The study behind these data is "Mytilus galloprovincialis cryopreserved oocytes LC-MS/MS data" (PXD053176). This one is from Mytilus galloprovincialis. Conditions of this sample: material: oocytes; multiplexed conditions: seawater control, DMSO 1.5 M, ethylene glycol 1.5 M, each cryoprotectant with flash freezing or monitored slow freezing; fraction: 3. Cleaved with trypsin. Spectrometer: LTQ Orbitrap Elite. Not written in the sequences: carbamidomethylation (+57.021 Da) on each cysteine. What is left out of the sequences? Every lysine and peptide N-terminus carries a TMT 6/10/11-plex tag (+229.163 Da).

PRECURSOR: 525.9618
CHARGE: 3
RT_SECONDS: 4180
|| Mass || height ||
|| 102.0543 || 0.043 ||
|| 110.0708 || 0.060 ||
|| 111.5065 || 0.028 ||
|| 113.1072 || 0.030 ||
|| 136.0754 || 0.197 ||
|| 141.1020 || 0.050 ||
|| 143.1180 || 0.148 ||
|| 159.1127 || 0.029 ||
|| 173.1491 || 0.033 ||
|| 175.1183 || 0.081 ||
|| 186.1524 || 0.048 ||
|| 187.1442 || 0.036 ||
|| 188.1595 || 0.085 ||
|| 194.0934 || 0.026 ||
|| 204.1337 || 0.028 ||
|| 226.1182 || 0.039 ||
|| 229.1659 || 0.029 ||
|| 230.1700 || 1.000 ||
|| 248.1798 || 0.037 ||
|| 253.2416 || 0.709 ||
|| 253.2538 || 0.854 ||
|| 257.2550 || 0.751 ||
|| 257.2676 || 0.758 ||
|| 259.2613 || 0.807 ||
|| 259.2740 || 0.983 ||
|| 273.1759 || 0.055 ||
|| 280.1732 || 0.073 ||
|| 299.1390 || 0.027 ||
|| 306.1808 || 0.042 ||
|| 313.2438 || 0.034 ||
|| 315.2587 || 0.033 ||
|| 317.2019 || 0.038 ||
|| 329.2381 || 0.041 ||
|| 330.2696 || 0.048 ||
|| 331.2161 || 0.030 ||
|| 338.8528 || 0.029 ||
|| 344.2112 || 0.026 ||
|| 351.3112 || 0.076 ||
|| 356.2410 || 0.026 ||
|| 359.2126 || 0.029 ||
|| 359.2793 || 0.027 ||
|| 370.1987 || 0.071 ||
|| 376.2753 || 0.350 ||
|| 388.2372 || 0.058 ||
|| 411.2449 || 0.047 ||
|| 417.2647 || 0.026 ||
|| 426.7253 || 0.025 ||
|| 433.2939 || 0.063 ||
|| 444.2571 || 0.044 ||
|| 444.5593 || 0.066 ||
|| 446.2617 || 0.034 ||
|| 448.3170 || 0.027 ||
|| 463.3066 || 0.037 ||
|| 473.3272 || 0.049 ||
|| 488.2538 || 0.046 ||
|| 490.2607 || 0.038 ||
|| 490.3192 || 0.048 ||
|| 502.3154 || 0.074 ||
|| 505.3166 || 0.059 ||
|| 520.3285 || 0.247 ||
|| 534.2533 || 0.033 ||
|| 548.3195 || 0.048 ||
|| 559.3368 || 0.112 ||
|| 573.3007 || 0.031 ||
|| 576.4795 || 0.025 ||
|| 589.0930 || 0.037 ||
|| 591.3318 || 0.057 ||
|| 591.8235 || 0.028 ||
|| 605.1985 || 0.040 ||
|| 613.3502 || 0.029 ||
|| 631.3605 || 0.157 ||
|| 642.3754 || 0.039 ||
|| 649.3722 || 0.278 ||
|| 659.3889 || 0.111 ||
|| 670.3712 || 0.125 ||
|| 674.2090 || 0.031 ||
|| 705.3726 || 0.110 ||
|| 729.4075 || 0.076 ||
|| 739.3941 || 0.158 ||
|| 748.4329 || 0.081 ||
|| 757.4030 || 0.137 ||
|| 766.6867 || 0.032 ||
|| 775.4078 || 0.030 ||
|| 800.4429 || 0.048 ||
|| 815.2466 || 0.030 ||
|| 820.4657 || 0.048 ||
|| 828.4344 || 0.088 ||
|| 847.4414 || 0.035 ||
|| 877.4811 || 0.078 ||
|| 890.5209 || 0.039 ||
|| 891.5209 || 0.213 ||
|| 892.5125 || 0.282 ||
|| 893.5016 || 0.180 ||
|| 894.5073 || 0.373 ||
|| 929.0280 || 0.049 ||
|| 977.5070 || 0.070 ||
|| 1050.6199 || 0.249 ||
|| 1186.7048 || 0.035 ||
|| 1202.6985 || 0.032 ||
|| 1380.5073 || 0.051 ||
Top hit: GTGPQSAVEGSK [strong, 90%]
PTMs: only the fixed ones; Theoretical neutral mass: 1574.8670 Da; Error: -2.2 ppm; Share of listed intensity explained: 24%; Bond coverage: 8 of 11; Observed mass: 1574.864 Da
Fragment matches:
376.2753 y1
463.3066 y2
520.3285 y3
649.3722 y4
748.4329 y5
388.2372 b2
670.3712 b5
757.4030 b6
828.4344 b7
502.3154 y3-H2O
631.3605 y4-H2O
739.3941 b6-H2O
417.2647 a3
642.3754 a5
729.4075 a6
800.4429 a7
102.0543 imm. E
230.1700 tag ion